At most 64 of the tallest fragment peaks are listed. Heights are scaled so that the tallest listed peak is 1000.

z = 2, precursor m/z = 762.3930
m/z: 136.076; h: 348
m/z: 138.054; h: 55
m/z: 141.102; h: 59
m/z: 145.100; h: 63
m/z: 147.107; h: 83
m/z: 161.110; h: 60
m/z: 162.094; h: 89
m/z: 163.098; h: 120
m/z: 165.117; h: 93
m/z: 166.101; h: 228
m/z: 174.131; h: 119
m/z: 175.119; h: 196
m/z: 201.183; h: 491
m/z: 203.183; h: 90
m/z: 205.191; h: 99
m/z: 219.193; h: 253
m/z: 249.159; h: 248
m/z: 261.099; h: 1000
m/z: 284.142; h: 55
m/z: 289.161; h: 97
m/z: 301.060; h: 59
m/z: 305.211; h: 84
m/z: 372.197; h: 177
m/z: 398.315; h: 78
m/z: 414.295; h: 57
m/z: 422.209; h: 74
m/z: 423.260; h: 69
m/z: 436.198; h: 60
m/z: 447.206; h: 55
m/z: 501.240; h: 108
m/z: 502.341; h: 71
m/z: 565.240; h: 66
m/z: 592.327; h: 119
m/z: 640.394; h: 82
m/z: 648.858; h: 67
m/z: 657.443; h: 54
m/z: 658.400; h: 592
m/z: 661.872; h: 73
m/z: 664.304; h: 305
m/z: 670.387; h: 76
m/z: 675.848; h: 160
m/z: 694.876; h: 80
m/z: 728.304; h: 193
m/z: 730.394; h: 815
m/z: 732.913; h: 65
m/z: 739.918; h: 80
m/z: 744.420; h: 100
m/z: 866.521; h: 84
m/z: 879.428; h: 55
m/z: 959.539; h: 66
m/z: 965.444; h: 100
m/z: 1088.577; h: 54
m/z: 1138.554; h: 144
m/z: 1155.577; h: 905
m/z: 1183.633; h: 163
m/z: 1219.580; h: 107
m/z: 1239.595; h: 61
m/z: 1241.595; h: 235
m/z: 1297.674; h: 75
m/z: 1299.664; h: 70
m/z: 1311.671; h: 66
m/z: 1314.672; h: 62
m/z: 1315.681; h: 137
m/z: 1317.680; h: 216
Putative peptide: YISK(+304.21)YEM(+15.99)NR (high)
Modifications: an iTRAQ 8-plex tag on K4 and oxidation on M7; Chemical formula: C60[13C]7H106N17[15N]O20S; Calculated mass: 1522.7757 Da; Precursor error: -2.8 ppm; Matched intensity: 28%; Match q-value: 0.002; From protein: Complement C3 (C3, Q2UVX4); Species: Bos taurus; Precursor neutral mass: 1522.771 Da
Assignments:
* 730.394 = precursor-CH4SO 2+
* 136.076 = immonium Y
* 664.304 = y5-CH4SO
* 249.159 = a2
* 175.119 = y1
* 728.304 = y5
* 372.197 = y3-CH4SO
* 1183.633 = y7-CH4SO
* 501.240 = y4-CH4SO
* 289.161 = y2
* 305.211 = tag ion
* 565.240 = y4
* 436.198 = y3

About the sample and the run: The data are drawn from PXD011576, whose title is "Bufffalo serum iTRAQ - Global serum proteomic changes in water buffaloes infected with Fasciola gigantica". The sample material stems from Bos taurus. Digested with trypsin. MS instrument: LTQ Orbitrap | fragmentation: HCD.